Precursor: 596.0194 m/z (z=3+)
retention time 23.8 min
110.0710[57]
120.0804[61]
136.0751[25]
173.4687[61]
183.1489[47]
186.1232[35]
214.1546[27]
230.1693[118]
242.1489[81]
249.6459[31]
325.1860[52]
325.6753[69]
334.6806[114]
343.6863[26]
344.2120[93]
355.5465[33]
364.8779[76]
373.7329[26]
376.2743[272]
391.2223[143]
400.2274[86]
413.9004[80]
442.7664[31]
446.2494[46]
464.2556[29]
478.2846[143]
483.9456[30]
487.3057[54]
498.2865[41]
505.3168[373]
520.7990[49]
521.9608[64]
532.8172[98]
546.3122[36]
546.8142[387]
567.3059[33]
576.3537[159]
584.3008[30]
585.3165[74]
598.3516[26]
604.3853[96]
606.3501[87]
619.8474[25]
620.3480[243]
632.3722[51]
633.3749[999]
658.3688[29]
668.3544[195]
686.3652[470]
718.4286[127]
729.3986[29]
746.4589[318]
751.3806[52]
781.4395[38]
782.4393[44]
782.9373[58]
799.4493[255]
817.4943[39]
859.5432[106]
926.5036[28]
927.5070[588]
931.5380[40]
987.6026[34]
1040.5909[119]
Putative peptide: (+229.16)-NPGSTIQILGAEK(+229.16)
Match probability: 99%
Theoretical neutral mass: 1785.0402 Da | Error: -2.1 ppm | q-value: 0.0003 | Protein's organism: Chaetomium thermophilum | Neutral mass: 1785.036 Da
Fragment ions: 376.2743 (y1); 505.3168 (y2); 576.3537 (y3); 633.3749 (y4); 746.4589 (y5); 373.7329 (y5 2+); 859.5432 (y6); 987.6026 (y7); 344.2120 (b1); 498.2865 (b3); 585.3165 (b4); 686.3652 (b5); 799.4493 (b6); 927.5070 (b7); 1040.5909 (b8); 487.3057 (y2-H2O); 567.3059 (b4-H2O); 668.3544 (b5-H2O); 781.4395 (b6-H2O); 658.3688 (a5); 214.1546 (IQ-CO internal); 242.1489 (IQ internal); 584.3008 (PGSTIQ internal); 230.1693 (whole tag)

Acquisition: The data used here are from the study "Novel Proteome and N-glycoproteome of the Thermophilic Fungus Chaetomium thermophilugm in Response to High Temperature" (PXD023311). organism=Thermochaetoides thermophila. The sample: strain: CGMCC 3.17990; material: mycelium; medium: CCM medium; time: 3 days growth; temperature: 30, 50 and 55 °C mixed in one TMT set; fraction: 11. Protease: trypsin. Instrument: Q Exactive Plus (fragmentation by HCD).